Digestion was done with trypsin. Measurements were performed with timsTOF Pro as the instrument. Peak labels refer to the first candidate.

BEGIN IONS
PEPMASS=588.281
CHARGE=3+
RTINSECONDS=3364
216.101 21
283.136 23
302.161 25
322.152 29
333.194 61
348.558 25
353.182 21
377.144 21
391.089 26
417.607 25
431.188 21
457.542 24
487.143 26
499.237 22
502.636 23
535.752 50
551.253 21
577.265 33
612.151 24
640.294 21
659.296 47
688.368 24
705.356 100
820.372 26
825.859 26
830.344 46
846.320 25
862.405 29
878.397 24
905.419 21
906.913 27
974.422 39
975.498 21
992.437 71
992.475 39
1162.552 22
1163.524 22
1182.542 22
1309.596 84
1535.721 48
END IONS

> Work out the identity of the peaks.
333.194 → y2
577.265 → y4
705.356 → y5
353.182 → y5++
820.372 → y6
992.437 → y8
1162.552 → y10
1309.596 → y11
1535.721 → y13
431.188 → y3-NH3
216.101 → y3-NH3++
974.422 → y8-H2O

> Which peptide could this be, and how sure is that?
LNPEFGLDGDKEDWK (confident)

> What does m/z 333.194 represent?
The ion y2 gives the peak at m/z 333.194; it corresponds to the last 2 residues (WK), charge 1+.

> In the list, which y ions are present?
y2, y4, y5, y6, y8, y10, y11 and y13.

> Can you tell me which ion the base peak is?
The ion observed at m/z 705.356 is y5. It represents the last 5 residues (KEDWK), charge 1+.

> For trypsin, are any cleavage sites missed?
Missed after K11; count 1.